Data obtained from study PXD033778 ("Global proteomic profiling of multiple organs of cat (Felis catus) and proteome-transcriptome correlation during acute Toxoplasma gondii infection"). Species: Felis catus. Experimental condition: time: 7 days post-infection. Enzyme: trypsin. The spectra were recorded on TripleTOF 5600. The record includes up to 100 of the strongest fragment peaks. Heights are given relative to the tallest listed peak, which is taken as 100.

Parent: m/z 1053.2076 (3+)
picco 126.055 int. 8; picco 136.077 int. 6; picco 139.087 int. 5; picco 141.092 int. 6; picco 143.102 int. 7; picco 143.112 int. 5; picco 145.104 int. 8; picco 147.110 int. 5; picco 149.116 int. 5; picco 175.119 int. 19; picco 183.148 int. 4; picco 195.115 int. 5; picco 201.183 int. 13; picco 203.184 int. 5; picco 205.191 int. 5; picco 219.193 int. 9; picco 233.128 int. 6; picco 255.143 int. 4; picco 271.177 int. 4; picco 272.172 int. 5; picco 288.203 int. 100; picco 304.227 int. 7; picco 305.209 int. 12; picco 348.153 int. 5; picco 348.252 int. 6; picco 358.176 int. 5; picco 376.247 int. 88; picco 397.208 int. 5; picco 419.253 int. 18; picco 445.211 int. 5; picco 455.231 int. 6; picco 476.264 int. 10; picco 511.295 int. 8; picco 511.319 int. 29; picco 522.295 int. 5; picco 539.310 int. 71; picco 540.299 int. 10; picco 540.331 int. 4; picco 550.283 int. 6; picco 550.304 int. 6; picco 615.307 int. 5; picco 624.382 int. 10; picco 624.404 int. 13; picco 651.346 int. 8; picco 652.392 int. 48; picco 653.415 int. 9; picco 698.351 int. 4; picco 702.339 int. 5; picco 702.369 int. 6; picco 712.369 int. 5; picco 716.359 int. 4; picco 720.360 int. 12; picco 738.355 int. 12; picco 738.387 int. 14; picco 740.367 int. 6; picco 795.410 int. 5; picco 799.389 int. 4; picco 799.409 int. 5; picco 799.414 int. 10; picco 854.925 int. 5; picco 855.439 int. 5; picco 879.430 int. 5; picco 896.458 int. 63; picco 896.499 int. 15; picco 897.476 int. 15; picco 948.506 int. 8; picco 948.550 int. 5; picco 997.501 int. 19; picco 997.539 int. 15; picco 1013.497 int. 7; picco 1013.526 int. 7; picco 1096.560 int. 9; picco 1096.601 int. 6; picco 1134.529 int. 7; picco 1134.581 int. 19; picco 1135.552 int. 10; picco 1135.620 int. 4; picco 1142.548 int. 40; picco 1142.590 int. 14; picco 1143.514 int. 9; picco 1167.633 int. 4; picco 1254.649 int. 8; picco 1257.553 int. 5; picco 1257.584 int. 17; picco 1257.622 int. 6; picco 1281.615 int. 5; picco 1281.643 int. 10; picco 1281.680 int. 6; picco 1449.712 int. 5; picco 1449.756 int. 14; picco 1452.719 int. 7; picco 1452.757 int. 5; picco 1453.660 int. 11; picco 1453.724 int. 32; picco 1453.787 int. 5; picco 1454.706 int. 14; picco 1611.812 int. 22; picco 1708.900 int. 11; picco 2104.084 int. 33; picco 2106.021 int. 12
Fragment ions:
| m/z | ion |
|---|---|
| 175.12 | y1+ +R |
| 272.17 | y2+ +P |
| 476.26 | y4+ +GF |
| 702.37 | y6+ +PE |
| 799.41 | y7+ +P |
| 896.46 | y8+ +P |
| 997.50 | y9+ +T |
| 1096.56 | y10+ +V |
| 1167.63 | y11+ +A |
| 1254.65 | y12+ +S |
| 1611.81 | y15+ +PPY |
| 1708.90 | y16+ +P |
| 854.93 | y16++ |
| 419.25 | b1+ +[iTRAQ8plex]-N |
| 550.30 | b2+ +M |
| 651.35 | b3+ +T |
| 738.39 | b4+ +S |
| 948.51 | b6+ +PI |
| 1134.58 | b8+ +AD |
| 1281.64 | b9+ +F |
| 1449.76 | b11+ +PA |
| 255.14 | y2-NH3+ |
| 879.43 | y8-NH3+ |
| 720.36 | b4-H2O+ |
| 522.30 | a2+ |
| 348.15 | int(PYS) |
| 358.18 | int(PPY) |
| 397.21 | int(PIAD) |
| 445.21 | int(PPYS) |
| 455.23 | int(PPPY) |
| 136.08 | imm. Y |
Call: [iTRAQ8plex]-NMTSPIADFPAPPPYSAVTPPPEGFPR
Match confidence: 99%
Modified residues: an iTRAQ 8-plex tag on the N-terminus
Formula: C139[13C]7H217N34[15N]O41S
Bonds covered: 19 of 26
From protein: PDZ domain-containing protein (SYNPO2, A0ABI7XM53)
Position in protein: 608-634
Protein's organism: Felis catus